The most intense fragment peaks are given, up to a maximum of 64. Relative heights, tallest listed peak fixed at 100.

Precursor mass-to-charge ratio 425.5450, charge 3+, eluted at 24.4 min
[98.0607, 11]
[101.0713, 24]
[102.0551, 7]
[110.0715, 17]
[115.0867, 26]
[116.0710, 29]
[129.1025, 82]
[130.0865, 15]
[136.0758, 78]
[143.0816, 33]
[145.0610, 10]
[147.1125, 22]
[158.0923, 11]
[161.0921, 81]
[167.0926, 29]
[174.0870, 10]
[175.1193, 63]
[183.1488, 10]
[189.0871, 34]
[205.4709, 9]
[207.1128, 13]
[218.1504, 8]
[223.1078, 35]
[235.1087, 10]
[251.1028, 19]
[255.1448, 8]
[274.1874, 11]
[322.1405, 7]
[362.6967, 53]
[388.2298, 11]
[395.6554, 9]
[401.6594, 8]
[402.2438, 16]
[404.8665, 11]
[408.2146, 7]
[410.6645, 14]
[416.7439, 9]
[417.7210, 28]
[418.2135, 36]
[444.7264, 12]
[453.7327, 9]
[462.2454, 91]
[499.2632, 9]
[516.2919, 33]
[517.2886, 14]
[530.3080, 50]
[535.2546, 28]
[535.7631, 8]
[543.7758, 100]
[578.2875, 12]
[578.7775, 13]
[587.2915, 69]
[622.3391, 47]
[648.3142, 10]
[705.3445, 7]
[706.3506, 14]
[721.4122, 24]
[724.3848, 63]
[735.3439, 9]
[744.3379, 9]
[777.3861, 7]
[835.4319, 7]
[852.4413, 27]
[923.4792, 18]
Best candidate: TSYAQH(+57.02)QQVR (probable, 90%)
PTMs: carbamidomethylation on H6; Calculated monoisotopic mass: 1273.6163 Da; Error: -2.5 ppm; Bond coverage: 9 of 9; Species: Homo sapiens; Precursor neutral mass: 1273.613 Da; Order taken from the database: none
Ion assignments:
* 101.0713 = Imm-Q
* 110.0715 = Imm-H
* 136.0758 = Imm-Y
* 158.0923 = y1-17
* 161.0921 = a2
* 175.1193 = y1
* 189.0871 = b2
* 207.1128 = int. YA-28
* 223.1078 = int. SY-28
* 235.1087 = int. YA
* 251.1028 = int. SY
* 274.1874 = y2
* 322.1405 = int. SYA
* 362.6967 = y5(2+)
* 402.2438 = y3
* 418.2135 = y6-17(2+)
* 453.7327 = y7-17(2+)
* 462.2454 = y7(2+)
* 530.3080 = y4
* 543.7758 = y8(2+)
* 578.2875 = y9-18(2+)
* 578.7775 = y9-17(2+)
* 587.2915 = y9(2+)
* 724.3848 = y5
* 852.4413 = y6
* 923.4792 = y7

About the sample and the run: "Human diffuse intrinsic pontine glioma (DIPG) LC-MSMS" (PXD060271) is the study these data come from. The sample analysed here came from Homo sapiens. Sample conditions: material: cells; extract: anti-Flag immunoprecipitation. Protease: trypsin. The spectra come from Q Exactive HF, and fragmentation was by HCD.